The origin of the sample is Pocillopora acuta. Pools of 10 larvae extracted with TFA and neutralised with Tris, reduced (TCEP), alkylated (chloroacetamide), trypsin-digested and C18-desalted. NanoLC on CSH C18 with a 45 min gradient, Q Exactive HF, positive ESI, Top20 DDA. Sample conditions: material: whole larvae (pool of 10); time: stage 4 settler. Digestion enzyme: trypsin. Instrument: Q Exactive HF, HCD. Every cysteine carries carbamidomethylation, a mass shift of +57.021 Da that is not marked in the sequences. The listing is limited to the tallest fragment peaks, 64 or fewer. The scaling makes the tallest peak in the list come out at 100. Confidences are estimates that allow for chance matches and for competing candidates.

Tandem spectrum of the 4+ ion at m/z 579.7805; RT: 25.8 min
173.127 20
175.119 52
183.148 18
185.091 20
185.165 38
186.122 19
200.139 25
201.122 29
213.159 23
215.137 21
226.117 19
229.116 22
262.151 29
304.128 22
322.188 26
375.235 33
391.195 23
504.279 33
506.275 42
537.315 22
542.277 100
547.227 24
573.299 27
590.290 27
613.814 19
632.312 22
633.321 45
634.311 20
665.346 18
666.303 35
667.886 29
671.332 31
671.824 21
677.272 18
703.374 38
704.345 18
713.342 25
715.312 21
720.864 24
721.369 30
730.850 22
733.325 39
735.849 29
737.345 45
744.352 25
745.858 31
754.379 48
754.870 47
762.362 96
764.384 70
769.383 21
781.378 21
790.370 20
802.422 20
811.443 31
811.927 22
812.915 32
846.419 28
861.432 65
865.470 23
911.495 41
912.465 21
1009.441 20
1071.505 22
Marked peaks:
175.119 y1
375.235 y3
506.275 y4
666.303 y5
737.345 y6
1009.441 y9
735.849 y13^2+
547.227 b4
733.325 b6
846.419 b7
1071.505 b9
754.870 b13^2+
790.370 y7-H2O
715.312 b6-H2O
745.858 b13-H2O^2+
781.378 b14-H2O^2+
Best hit: TRCEVSLPQHVNSAACMSLR
Estimated confidence: 99%
Next best: none
PTMs: only the fixed ones | Calculated monoisotopic mass: 2315.0933 Da | Share of listed intensity explained: 26% | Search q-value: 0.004 | Residues the ladder does not order: T1-E4, V5-S6, P8-Q9, H10-V11, N12-S13, S18-L19